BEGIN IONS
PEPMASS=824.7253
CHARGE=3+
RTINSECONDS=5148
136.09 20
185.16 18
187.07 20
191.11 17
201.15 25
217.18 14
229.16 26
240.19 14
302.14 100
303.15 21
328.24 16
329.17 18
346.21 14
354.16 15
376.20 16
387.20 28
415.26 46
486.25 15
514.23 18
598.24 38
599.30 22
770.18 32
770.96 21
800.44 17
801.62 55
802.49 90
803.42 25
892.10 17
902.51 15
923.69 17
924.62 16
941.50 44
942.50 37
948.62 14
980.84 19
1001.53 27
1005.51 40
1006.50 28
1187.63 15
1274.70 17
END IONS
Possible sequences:
- ADDLVISGVPFTHDPWM[Oxidation]ASQNR (good)
Elemental formula: C108H162N30O35S
Calculated mass: 2471.1540 Da
Cleavages seen: 6 of 21
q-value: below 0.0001
Source protein: Oxidoreductase, aldo/keto reductase family (MSMEI_6564, I7FNY1)
Taxon: Mycolicibacterium smegmatis
Fragment annotation: b2 = 187.07, b3 = 302.14, a4 = 387.20, b4 = 415.26, y4-H2O or a5 = 486.25, b5 = 514.23, y16++ = 923.69, y8 = 1005.51, y8 isotope = 1006.50

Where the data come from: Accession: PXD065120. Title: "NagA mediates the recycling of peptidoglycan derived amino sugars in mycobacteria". Taxon: Mycolicibacterium smegmatis. Experimental condition: material: whole cells; medium: Middlebrook 7H9; time: mid-exponential phase (OD600 0.8); genotype: nagA deletion mutant. Proteins were digested with trypsin. The spectra were recorded on Orbitrap Fusion. MS2 resolution: low (0.5 m/z tolerance).